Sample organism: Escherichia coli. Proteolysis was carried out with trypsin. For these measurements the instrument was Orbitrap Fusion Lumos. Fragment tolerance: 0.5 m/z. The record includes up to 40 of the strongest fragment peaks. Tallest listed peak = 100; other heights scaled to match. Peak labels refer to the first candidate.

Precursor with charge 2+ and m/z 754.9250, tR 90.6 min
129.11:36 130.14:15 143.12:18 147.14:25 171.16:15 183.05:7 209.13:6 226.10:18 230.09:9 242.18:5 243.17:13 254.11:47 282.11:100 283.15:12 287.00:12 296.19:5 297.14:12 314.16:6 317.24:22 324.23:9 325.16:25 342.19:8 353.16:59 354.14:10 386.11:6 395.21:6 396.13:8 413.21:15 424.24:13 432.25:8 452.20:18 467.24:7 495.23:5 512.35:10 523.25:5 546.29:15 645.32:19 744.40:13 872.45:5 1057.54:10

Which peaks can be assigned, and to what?
y1-H2O+ at 129.11, y1+ at 147.14, b2+ at 183.05, y2-H2O+ at 242.18, y2-NH3+ at 243.17, a3+ at 254.11, b3+ at 282.11, y3+ at 317.24, a4+ at 325.16, b4+ at 353.16, b4+ M+1 at 354.14, a5+ at 424.24, y4+ at 432.25, b5+ at 452.20, a6+ at 495.23, b6+ at 523.25, y5+ at 546.29, y6+ at 645.32, y7+ at 744.40, y8+ at 872.45, y10+ at 1057.54

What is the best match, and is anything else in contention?
[Gln->pyro-Glu]-QAVAVANKVVNDGIK, confident, 99%